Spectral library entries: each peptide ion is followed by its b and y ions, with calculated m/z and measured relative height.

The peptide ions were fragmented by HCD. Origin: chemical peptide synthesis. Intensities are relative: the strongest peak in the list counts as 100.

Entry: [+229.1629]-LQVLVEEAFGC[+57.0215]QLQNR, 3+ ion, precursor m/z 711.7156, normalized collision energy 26
175.119 12 y1
289.162 36 y2
417.220 37 y3
511.745 27 y8++
530.305 15 y4
570.381 29 b3
658.363 37 y5
683.465 74 b4
782.534 94 b5
818.394 43 y6
875.415 100 y7
911.576 36 b6
1022.484 73 y8
1040.619 14 b7
1093.521 12 y9
1111.656 53 b8
1222.563 13 y10
1258.724 10 b9

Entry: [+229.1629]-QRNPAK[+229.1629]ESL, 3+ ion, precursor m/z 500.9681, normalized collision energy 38
132.102 17 y1
219.134 28 y2
257.669 88 b2++
314.690 100 b3++
358.229 9 b1
363.216 14 b4++
398.735 11 b5++
437.266 23 y6++
514.330 12 b2
572.338 14 y8++
628.373 19 b3
705.434 77 y4
776.472 20 y5
796.463 11 b5
873.524 74 y6
987.567 11 y7

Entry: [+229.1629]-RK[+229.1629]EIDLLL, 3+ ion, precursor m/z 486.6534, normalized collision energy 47
132.102 12 y1
193.639 2 b1++
245.186 3 y2
358.270 3 y3
372.268 2 b2++
386.271 5 b1
436.790 23 b3++
493.332 11 b4++
550.845 100 b5++
607.387 2 b6++
715.424 3 y6
872.572 2 b3
1100.683 2 b5

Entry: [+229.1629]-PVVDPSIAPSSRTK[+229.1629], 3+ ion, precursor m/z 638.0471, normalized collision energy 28
376.276 2 y1
426.291 2 b2
452.774 2 y6++
488.293 1 y7++
525.360 2 b3
636.877 100 y10++
640.387 38 b4
694.391 2 y11++
743.925 2 y12++
824.472 2 b6
904.541 2 y6
1008.593 1 b8

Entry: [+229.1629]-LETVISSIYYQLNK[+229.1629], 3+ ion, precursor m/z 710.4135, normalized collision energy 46
343.254 15 b1
376.276 63 y1
472.297 28 b2
490.319 46 y2
573.345 66 b3
603.403 30 y3
672.413 100 b4
731.461 9 y4
785.497 28 b5
872.529 15 b6
894.525 4 y5
959.561 9 b7
1057.588 2 y6
1072.645 2 b8

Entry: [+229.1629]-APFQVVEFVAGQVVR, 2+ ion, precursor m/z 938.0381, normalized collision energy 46
175.119 61 y1
274.187 10 y2
301.207 100 b1
373.256 6 y3
398.260 13 b2
501.314 3 y4
545.328 20 b3
558.336 11 y5
629.373 13 y6
673.387 48 b4
728.441 9 y7
772.456 23 b5
871.524 8 b6
875.510 19 y8
1000.567 13 b7
1004.552 10 y9
1103.621 10 y10
1147.635 3 b8
1202.689 7 y11
1317.740 1 b10
1330.748 2 y12
1477.816 1 y13
1574.869 4 y14

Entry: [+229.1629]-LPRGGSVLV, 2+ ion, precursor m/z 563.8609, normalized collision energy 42
118.086 20 y1
231.170 65 y2
327.218 5 b4++
343.254 100 b1
355.729 13 b5++
399.245 81 b6++
417.271 7 y4
448.779 57 b7++
505.321 36 b8++
596.408 3 b3
687.415 2 y7
710.451 4 b5
784.468 44 y8
797.483 14 b6
896.552 15 b7
1009.636 3 b8

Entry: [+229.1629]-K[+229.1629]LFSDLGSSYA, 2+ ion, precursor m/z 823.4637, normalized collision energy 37
253.118 9 y2
525.323 100 b5++
581.865 14 b6++
587.428 10 b1
610.376 33 b7++
653.892 19 b8++
697.408 8 b9++
700.512 4 b2
778.940 1 b10++
847.581 3 b3
934.613 2 b4
1049.640 13 b5
1162.724 2 b6
1219.745 3 b7
1306.777 1 b8

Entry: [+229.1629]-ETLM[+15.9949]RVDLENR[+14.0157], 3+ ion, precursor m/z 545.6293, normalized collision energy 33
189.135 12 y1
303.178 33 y2
359.213 4 b1
438.744 6 b5++
458.254 3 y7++
460.260 6 b2
545.304 100 y4
573.345 12 b3
602.334 3 b8++
638.838 3 y10++
660.331 12 y5
666.855 16 b9++
720.380 2 b4
723.877 6 b10++
759.400 7 y6

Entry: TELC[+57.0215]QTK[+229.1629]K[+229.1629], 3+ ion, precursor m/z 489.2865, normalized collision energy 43
231.098 93 b2
344.182 6 b3
367.270 24 y2++
376.276 43 y1
417.794 58 y3++
481.824 73 y4++
561.839 100 y5++
618.381 57 y6++
682.902 4 y7++